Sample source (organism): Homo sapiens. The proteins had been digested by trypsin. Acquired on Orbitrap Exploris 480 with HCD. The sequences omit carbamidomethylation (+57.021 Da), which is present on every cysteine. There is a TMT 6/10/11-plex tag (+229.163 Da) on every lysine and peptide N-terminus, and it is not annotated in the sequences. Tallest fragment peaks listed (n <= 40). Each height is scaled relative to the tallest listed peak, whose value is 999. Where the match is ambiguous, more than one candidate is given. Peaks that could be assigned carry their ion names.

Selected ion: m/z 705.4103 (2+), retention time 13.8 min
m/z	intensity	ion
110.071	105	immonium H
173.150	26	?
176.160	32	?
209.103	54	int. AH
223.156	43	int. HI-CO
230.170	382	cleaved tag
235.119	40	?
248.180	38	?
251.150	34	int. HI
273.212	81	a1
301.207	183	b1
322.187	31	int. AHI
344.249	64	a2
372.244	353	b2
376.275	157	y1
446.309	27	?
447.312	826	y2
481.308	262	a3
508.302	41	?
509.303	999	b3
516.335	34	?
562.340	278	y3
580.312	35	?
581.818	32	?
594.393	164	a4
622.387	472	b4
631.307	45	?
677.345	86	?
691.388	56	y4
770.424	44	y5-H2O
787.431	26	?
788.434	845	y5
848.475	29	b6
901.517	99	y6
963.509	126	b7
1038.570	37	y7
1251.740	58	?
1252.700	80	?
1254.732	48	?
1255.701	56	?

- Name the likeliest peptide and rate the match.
  - AAHIPEN[Deamidated]AK: firm, 99%

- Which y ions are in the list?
  y1, y2, y3, y4, y5, y6 and y7.

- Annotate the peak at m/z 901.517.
  Ion y6 is the peak at m/z 901.517: the last 6 residues (IPENAK), charge 1+.